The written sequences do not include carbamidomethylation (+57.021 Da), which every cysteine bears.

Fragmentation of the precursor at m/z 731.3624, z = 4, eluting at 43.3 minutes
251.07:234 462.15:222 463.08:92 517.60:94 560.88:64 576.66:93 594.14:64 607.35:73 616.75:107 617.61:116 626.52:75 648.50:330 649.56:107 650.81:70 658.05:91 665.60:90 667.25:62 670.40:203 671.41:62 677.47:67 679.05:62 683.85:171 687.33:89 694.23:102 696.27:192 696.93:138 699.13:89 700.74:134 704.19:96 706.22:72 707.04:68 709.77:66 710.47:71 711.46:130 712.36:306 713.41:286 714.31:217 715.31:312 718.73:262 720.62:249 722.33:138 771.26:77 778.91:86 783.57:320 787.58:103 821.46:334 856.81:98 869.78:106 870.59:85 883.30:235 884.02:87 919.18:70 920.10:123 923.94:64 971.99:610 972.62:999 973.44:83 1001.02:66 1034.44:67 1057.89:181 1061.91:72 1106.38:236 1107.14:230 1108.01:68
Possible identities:
1. M[Oxidation]KADIHPNYVEIEATCSCGNVIKTR [almost certain]
Mods: oxidation on M1
Molecular formula: C122H200N36O41S3
Error: +12.7 ppm
Bond coverage: 11 of 24
Observed mass: 2921.420 Da
Residues the ladder does not order: M1-D4, N8-Y9, I12-E13, T15-C16, S17-C18, G19-R25
What each peak is: b4 = 462.15, b4 M+1 = 463.08, y11^2+ = 648.50, b11^2+ = 658.05, y12^2+ = 683.85, b6 = 712.36, b13^2+ = 778.91, y20^3+ = 783.57, y7 = 787.58, y21^3+ = 821.46, y15^2+ = 869.78, y23^3+ or b23^3+ = 883.30, y16^2+ = 919.18, y9 = 1034.44, y18^2+ = 1057.89, y19^2+ = 1106.38

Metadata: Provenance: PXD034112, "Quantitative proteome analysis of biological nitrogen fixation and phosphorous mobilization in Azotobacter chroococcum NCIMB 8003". Sample details: organism: Azotobacter chroococcum; strain: NCIMB 8003; material: cells. Digestion protease: trypsin. Peptides were fragmented with CID and the spectra were recorded on Orbitrap Fusion. Fragment tolerance: 0.5 m/z.